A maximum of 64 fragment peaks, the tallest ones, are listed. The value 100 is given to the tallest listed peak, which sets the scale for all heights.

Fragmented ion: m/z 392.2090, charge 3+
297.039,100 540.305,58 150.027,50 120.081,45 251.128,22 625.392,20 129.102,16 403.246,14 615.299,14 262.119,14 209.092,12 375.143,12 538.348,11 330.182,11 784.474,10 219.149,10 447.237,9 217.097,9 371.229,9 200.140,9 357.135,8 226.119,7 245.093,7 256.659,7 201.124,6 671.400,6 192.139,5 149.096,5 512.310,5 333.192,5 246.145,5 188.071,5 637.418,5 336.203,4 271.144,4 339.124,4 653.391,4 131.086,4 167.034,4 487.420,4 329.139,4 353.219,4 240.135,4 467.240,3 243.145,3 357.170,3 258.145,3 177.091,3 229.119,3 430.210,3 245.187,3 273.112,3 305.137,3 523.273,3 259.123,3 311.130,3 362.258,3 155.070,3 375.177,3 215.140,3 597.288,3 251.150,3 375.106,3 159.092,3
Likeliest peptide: KELEDLNKW
Confidence: good, 90%
Also possible: none close
Chemical formula: C53H83N13O17; Matched intensity: 9%; Cleavages seen: 5 of 8; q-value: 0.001
Explained peaks: 615.299 b5; 447.237 y3; 371.229 b3; 333.192 y2; 353.219 b3-H2O; 240.135 b2-H2O; 258.145 b2; 430.210 y3-NH3; 597.288 b5-H2O; 159.092 imm. W

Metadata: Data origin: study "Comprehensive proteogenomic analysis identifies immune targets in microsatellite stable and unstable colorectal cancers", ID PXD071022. Material from Homo sapiens was analysed. The sample: material: primary tumor tissue (colon); clinical group: colorectal signet ring cell carcinoma; extract: HLA class I peptides (W6/32 immunoprecipitation). Note that the peptides were measured with no protease digestion. These spectra were measured on Orbitrap Ascend.